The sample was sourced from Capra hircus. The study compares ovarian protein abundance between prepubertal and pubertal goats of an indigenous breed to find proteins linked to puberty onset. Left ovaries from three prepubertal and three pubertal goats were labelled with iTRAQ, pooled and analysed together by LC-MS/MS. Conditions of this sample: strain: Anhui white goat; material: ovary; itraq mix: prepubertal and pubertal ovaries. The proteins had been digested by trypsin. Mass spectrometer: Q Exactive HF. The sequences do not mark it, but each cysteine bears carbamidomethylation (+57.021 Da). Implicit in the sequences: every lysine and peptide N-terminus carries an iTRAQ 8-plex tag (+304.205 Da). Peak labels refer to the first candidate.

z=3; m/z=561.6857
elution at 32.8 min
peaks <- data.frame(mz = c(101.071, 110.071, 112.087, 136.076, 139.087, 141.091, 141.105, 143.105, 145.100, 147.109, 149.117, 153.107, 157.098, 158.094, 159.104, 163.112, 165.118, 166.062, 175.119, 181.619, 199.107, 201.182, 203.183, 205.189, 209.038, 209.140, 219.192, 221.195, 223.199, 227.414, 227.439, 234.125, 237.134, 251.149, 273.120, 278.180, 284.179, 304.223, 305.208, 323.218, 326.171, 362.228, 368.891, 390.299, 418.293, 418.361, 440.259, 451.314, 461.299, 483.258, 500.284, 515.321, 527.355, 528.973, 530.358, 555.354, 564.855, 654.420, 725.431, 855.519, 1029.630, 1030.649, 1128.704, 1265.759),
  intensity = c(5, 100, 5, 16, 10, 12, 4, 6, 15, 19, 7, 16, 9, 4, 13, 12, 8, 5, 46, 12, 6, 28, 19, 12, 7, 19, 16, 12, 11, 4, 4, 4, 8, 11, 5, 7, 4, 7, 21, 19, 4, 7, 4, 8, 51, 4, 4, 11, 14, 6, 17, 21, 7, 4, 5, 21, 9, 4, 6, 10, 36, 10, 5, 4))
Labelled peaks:
175.119,y1 +R
500.284,y4 +PLD
1029.630,y6 +PK
515.321,y6^2+
1128.704,y7 +V
564.855,y7^2+
1265.759,y8 +H
418.293,b1 +I
555.354,b2 +H
278.180,b2^2+
654.420,b3 +V
158.094,y1-17
273.120,y2-17
483.258,y4-17
390.299,a1
527.355,a2
209.140,int(HV-28)
237.134,int(HV)
326.171,int(PLD)
530.358,int(PK)
855.519,int(PKPLD)
110.071,immonium H
112.087,immonium R-17
Proposed peptide: IHVPKPLDR
Confidence: almost certain, 98%
Modified residues: only the fixed ones
Molecular formula: C63[13C]14H131N21[15N]2O18
Mass error: -5.9 ppm
Explained intensity: 49%
Protein match: Protein O-glucosyltransferase 3 (POGLUT3, A0A452FHJ0)
Position in protein: 87-95
Organism: Capra hircus